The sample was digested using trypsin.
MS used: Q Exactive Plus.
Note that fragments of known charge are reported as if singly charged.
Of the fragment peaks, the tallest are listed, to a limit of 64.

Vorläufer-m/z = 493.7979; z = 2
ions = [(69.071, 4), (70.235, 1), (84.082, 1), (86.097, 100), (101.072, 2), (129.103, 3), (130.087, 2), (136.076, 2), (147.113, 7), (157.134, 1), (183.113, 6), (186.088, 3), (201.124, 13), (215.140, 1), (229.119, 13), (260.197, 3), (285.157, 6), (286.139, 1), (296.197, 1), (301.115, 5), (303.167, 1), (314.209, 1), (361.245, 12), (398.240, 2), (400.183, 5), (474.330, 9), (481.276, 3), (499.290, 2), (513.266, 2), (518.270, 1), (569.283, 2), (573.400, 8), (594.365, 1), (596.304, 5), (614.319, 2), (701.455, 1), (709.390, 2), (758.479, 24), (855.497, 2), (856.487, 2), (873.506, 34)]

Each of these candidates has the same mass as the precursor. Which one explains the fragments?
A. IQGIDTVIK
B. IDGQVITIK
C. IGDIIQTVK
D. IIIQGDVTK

B: IDGQVITIK.

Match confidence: 99%
Assignments: 84.082 (imm K-NH3), 86.097 (imm L/I), 101.072 (imm Q), 129.103 (y1-H2O), 130.087 (y1-NH3), 147.113 (y1), 186.088 (internal GQ), 201.124 (a2), 215.140 (internal IT), 229.119 (b2), 260.197 (y2), 285.157 (internal GQV), 286.139 (b3), 296.197 (internal VIT-H2O), 301.115 (internal DGQ), 314.209 (internal VIT), 361.245 (y3), 398.240 (internal GQVI), 400.183 (internal DGQV), 474.330 (y4), 513.266 (b5), 573.400 (y5), 701.455 (y6), 709.390 (b7-H2O), 758.479 (y7), 855.497 (y8-H2O), 856.487 (y8-NH3), 873.506 (y8)